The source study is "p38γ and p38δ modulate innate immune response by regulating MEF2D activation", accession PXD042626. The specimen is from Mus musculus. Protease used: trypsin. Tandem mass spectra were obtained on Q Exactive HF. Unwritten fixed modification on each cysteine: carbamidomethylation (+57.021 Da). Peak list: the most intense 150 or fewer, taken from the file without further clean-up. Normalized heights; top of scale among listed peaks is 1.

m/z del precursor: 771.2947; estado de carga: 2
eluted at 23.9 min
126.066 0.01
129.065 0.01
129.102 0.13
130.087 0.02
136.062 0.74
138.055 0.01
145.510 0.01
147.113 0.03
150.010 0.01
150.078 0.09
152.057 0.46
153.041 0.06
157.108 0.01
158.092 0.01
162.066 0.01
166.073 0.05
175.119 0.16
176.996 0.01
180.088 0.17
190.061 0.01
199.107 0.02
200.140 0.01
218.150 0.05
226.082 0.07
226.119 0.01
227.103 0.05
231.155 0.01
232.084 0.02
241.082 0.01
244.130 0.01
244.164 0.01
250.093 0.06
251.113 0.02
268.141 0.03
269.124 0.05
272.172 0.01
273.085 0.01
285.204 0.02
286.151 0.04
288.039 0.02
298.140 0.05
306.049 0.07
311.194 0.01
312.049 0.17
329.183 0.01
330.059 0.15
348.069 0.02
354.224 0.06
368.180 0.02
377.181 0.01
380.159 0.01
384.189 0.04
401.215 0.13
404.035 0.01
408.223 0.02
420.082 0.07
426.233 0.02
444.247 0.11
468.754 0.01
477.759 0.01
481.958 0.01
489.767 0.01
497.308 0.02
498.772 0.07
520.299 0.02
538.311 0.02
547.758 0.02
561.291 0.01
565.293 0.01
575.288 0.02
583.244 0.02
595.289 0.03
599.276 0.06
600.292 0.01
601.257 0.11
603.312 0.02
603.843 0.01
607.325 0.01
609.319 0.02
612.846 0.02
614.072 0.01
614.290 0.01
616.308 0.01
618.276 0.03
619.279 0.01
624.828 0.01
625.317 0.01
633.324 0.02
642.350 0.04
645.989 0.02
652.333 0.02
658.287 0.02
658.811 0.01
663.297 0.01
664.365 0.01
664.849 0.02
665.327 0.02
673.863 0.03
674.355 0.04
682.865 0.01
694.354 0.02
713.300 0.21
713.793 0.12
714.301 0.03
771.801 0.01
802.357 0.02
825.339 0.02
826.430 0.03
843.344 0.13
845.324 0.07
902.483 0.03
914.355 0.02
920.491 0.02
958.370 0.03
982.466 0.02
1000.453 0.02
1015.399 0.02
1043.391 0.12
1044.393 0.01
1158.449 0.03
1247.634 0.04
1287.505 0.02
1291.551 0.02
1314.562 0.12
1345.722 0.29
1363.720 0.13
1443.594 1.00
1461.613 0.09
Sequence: EREADEDS[+79.9663]EPER (99%)
Monoisotopic mass: 1540.5679 Da
Error: +4.5 ppm
Bond coverage: 5 of 11
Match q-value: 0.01
Precursor neutral mass: 1540.575 Da
Order not shown by the fragments: E1-R2, E3-D5, E6-D7, S8-E9, P10-E11
Fragment assignments:
157.108 → y1-H2O+
158.092 → y1-NH3+
175.119 → y1+
268.141 → b2-H2O+
269.124 → b2-NH3+
286.151 → b2+
384.189 → y3-NH3+
401.215 → y3+
583.244 → b5-H2O+
599.276 → y5-H3PO4+
601.257 → b5+
843.344 → y7-H3PO4+
845.324 → b7+
914.355 → b8-H3PO4+
958.370 → y8-H3PO4+
1043.391 → b9-H3PO4+
1044.393 → b9-H3PO4+ iso1
1158.449 → y10-H3PO4+
1314.562 → y11-H3PO4+